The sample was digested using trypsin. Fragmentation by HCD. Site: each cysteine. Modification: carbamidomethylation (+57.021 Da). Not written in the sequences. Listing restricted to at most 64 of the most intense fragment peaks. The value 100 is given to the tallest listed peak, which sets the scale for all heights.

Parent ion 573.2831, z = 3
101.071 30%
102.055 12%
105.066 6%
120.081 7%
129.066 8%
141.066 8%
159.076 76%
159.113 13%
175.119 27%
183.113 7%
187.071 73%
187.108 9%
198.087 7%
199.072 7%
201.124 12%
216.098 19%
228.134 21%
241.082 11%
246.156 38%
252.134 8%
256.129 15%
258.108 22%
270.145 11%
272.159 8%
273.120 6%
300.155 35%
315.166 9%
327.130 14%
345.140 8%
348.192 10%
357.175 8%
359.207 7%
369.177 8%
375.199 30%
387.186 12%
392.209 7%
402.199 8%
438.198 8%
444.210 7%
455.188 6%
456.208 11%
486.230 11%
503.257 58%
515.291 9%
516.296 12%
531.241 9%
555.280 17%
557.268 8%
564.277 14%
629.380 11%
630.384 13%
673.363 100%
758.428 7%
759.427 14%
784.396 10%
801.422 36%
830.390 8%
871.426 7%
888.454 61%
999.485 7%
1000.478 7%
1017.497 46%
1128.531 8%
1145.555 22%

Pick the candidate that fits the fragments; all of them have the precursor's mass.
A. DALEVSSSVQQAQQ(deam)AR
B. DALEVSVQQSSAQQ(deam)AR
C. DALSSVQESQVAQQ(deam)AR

DALSSVQESQVAQQ(deam)AR, option C. Ion types: b and y; matched: 7 for A, 7 for B and 14 for C.

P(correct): 99%
Annotated peaks: 101.071 (immonium Q) | 102.055 (immonium E) | 159.076 (a2) | 159.113 (int. SV-CO) | 175.119 (y1) | 183.113 (int. LS-H2O) | 187.071 (b2) | 187.108 (int. SV) | 198.087 (int. SQ-H2O) | 201.124 (int. LS) | 216.098 (int. SQ) | 228.134 (int. VQ) | 246.156 (y2) | 252.134 (y4(2+)) | 258.108 (int. QE) | 272.159 (a3) | 300.155 (b3) | 315.166 (int. SVQ) | 327.130 (int. QES-H2O) | 345.140 (int. QES) | 357.175 (int. VQE) | 369.177 (b4-H2O) | 375.199 (y3) | 387.186 (b4) | 402.199 (int. SSVQ) | 444.210 (int. SVQE) | 456.208 (b5-H2O) | 486.230 (y4-NH3) | 503.257 (y4) | 555.280 (b6-H2O) | 557.268 (y5-NH3) | 564.277 (y10-H2O(2+)) | 673.363 (y6) | 784.396 (y7-NH3) | 801.422 (y7) | 830.390 (b8) | 871.426 (y8-NH3) | 888.454 (y8) | 999.485 (y9-H2O) | 1000.478 (y9-NH3) | 1017.497 (y9) | 1128.531 (y10-NH3) | 1145.555 (y10)